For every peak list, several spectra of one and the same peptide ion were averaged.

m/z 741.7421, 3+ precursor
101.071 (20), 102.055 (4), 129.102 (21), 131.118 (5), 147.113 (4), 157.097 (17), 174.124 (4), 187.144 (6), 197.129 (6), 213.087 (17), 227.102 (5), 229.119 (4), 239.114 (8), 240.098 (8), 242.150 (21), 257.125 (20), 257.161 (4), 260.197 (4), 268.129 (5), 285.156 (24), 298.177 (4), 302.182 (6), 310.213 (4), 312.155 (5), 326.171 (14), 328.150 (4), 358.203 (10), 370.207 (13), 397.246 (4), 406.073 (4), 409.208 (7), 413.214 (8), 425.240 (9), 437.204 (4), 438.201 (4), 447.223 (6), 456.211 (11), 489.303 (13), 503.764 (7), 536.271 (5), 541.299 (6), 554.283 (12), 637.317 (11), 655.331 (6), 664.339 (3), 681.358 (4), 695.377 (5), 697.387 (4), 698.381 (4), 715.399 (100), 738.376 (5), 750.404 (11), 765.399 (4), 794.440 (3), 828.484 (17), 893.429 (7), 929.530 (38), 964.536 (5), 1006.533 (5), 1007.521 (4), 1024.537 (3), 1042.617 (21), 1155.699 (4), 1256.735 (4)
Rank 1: LQQPD[+43.9898]IVETLITLPETQLK
Probability correct: 99%
Calculated monoisotopic mass: 2222.2046 Da
Explained intensity: 55%
Protein match: PTS system galactitol-specific EIIA component (gatA, P69828)
Residues: 120-138
Taxon: Escherichia coli
Residues the ladder does not order: L1-Q2, P4-E8, P14-E15, T16-Q17
Assignments: 101.07 [imm Q]; 102.06 [imm E]; 129.10 [y1-18]; 147.11 [y1]; 227.10 [int PE]; 229.12 [int VE]; 242.15 [b2]; 257.13 [int QQ]; 260.20 [y2]; 328.15 [int PET]; 358.20 [y6^2]; 370.21 [b3]; 456.21 [int PETQ]; 489.30 [y4]; 697.39 [y6-18]; 698.38 [y6-18 isotope]; 715.40 [y6]; 828.48 [y7]; 929.53 [y8]; 1042.62 [y9]; 1155.70 [y10]; 1256.74 [y11]

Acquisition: This sample is of Escherichia coli origin. MS/MS fragmentation: HCD.